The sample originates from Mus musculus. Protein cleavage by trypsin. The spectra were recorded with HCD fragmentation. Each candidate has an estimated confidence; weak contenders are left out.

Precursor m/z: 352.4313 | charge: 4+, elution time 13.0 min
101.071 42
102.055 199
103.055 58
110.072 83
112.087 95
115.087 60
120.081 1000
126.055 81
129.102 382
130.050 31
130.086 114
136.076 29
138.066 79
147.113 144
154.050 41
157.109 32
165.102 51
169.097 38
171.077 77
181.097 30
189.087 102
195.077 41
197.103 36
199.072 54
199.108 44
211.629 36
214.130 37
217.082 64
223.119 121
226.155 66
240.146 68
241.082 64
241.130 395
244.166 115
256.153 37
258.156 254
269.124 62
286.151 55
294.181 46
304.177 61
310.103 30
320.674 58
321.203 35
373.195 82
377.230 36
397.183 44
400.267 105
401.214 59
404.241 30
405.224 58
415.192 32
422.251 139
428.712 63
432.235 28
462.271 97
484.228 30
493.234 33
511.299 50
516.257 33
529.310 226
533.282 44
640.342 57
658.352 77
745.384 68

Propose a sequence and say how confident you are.
TRFQESEERPK
Match confidence: 99%

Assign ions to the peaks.
147.113 (y1 +K), 244.166 (y2 +P), 400.267 (y3 +R), 529.310 (y4 +E), 658.352 (y5 +E), 745.384 (y6 +S), 373.195 (y6^2), 258.156 (b2 +TR), 405.224 (b3 +F), 533.282 (b4 +Q), 129.102 (y1-H2O), 130.086 (y1-NH3), 226.155 (y2-H2O), 511.299 (y4-H2O), 256.153 (y4-H2O^2), 640.342 (y5-H2O), 320.674 (y5-H2O^2), 428.712 (y7-H2O^2), 493.234 (y8-NH3^2), 240.146 (b2-H2O), 241.130 (b2-NH3), 516.257 (b4-NH3), 377.230 (a3), 189.087 (ES-CO internal), 199.072 (ES-H2O internal), 217.082 (ES internal), 286.151 (ER internal), 304.177 (RF internal), 397.183 (EER-H2O internal), 415.192 (EER internal), 432.235 (RFQ internal), 101.071 (immonium Q), 102.055 (immonium E), 112.087 (immonium R-NH3), 120.081 (immonium F)

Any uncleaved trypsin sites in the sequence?
After R2; 1 in total.

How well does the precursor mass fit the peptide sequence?
Compared with the calculated m/z (352.4310), the error amounts to +0.8 ppm.

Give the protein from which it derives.
Heat shock 70 kDa protein 4 (Hspa4, Q61316), residues 688 to 698.

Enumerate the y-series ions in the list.
y1, y2, y3, y4, y5 and y6.